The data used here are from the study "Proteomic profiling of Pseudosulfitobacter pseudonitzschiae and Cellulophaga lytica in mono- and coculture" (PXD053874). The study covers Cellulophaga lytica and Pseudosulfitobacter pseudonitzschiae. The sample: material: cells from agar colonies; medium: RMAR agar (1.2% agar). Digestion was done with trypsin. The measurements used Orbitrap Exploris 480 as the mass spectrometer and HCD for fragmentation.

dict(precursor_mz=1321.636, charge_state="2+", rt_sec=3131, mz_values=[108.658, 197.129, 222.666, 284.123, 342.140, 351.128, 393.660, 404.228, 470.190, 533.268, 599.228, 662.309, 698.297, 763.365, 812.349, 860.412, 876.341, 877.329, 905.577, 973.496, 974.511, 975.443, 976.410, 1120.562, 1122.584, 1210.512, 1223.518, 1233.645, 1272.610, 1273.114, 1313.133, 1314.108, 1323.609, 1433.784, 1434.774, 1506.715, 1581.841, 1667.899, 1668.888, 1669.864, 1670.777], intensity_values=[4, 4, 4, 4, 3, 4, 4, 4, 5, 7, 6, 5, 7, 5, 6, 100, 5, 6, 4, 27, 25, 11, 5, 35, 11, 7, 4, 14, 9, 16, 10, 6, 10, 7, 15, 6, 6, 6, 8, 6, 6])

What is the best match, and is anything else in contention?
VPEGGEENYSFLSIFLPTEEQTR
Reliability: 99%

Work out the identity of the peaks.
  404.228 y(3) +QTR
  533.268 y(4) +E
  662.309 y(5) +E
  763.365 y(6) +T
  860.412 y(7) +P
  973.496 y(8) +L
  1120.562 y(9) +F
  1233.645 y(10) +I
  1433.784 y(12) +LS
  197.129 b(2) +VP
  698.297 b(7)
  812.349 b(8) +N
  1313.133 prec-NH3^2
  284.123 int. PEG
  470.190 int. PEGGE
  599.228 int. PEGGEE

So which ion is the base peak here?
The m/z 860.412 peak is y(7), meaning the last 7 residues (PTEEQTR), charge 1+.

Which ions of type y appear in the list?
y3, y4, y5, y6, y7, y8, y9, y10 and y12.

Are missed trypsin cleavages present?
No missed sites.